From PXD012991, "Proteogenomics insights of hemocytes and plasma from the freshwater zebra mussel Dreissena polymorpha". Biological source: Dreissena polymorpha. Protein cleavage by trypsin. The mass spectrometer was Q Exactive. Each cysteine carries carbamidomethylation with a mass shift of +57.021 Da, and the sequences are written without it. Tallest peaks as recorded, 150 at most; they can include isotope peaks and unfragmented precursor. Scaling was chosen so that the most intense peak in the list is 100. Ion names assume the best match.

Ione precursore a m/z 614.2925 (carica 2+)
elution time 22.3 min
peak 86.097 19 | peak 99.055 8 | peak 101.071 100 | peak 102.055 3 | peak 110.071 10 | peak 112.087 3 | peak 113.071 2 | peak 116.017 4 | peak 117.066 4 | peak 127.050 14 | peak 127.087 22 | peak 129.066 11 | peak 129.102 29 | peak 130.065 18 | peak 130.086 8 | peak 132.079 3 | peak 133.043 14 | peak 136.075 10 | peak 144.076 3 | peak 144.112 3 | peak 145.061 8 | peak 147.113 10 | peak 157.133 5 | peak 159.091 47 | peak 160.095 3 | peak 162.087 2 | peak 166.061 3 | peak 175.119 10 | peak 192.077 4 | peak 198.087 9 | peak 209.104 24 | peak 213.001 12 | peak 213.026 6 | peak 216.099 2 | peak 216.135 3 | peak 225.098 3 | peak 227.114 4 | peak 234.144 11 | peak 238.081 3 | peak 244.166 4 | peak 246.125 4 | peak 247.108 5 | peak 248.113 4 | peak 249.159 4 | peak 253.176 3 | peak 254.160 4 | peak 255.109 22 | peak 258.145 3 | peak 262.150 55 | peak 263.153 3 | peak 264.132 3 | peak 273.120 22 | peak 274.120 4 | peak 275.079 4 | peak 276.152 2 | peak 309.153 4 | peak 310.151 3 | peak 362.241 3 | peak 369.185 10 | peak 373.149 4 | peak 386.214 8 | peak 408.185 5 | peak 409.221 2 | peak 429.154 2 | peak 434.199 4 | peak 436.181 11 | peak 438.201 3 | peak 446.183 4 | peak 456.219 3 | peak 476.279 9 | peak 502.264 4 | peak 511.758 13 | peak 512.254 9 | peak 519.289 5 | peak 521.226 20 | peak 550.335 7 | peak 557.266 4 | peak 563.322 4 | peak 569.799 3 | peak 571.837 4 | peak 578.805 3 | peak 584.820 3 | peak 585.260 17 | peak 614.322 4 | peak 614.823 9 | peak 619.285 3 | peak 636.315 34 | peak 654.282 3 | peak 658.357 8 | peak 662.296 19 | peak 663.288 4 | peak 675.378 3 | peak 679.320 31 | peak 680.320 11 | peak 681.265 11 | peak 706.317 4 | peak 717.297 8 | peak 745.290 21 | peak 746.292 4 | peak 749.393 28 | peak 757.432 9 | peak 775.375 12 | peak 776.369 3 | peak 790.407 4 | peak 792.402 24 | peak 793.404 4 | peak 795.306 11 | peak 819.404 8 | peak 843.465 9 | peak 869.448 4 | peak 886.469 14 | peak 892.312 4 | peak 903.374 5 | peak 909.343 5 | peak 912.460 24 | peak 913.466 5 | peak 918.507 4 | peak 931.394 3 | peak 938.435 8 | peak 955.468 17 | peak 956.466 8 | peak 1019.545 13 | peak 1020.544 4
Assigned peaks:
m/z 147.113: y1
m/z 234.144: y2
m/z 519.289: y4
m/z 679.320: y5
m/z 792.402: y6
m/z 955.468: y7
m/z 145.061: b2
m/z 273.120: b3
m/z 436.181: b4
m/z 129.102: y1-H2O
m/z 130.086: y1-NH3
m/z 216.135: y2-H2O
m/z 502.264: y4-NH3
m/z 662.296: y5-NH3
m/z 775.375: y6-NH3
m/z 938.435: y7-NH3
m/z 127.050: b2-H2O
m/z 255.109: b3-H2O
m/z 117.066: a2
m/z 408.185: a4
m/z 446.183: internal-CNK(carb)
m/z 86.097: immonium L/I
m/z 101.071: immonium Q
m/z 133.043: immonium C(cam)
m/z 136.075: immonium Y
m/z 274.120: b3 M+1
m/z 680.320: y5 M+1
m/z 793.404: y6 M+1
m/z 956.466: y7 M+1
Top hit: GSQYICNK(carb)SK (0.85)
Molecular formula: C50H82N16O18S
Calculated mass: 1226.5714 Da
Matched intensity: 37%
Bond coverage: 7 of 9
From protein: Fascin (DPMN_023724, A0A9D4LMM8)
Taxon: Dreissena polymorpha
Observed mass: 1226.570 Da